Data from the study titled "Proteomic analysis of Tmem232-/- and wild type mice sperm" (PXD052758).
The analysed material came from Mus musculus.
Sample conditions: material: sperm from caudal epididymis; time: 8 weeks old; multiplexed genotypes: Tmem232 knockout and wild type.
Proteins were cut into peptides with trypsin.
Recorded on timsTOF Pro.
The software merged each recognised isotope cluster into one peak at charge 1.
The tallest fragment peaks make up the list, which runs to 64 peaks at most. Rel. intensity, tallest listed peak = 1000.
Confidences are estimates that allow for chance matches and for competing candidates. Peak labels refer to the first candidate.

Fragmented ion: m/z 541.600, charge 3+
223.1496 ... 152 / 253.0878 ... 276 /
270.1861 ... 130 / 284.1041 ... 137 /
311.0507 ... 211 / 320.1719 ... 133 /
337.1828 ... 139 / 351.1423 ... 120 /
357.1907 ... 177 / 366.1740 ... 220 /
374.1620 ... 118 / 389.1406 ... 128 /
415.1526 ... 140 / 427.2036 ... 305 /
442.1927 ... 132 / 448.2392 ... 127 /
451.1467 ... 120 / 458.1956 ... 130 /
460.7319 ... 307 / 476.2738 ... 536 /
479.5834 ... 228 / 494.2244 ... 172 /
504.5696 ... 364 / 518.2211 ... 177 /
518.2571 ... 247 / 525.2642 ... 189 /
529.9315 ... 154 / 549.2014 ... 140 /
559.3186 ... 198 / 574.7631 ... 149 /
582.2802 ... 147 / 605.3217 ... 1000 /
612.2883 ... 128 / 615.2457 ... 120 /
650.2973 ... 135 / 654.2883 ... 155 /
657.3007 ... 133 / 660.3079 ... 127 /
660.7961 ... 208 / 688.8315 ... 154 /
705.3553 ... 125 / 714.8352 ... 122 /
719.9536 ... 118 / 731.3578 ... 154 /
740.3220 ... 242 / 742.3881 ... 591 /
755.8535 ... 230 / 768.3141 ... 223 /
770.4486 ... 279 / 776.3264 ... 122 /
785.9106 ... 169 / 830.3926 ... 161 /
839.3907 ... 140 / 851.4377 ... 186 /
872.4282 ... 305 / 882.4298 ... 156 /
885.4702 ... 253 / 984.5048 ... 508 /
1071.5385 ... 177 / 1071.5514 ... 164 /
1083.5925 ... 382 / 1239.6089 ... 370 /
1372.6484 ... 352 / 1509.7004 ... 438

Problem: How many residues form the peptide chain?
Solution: The peptide is 13 residues long.

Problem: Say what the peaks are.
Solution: b3 366.1740, internal DWS 389.1406, y7-H2O++ 427.2036, y4 476.2738, y5 605.3217, y6 742.3881, y8 984.5048, y9 1071.5385, y10-H2O 1239.6089, y11 1372.6484, y12 1509.7004

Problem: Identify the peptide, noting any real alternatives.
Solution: LHDWSIEHETSLR
Conf.: 0.99

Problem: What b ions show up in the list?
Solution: b3.

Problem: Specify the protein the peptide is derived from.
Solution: Ankyrin repeat and EF-hand domain-containing protein 1 (Ankef1, Q9D2J7), residues 329 to 341.

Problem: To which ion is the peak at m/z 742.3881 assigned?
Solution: The signal at m/z 742.3881 corresponds to y6, namely the last 6 residues (HETSLR), charge 1+.

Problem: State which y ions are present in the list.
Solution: y4, y5, y6, y8, y9, y11 and y12.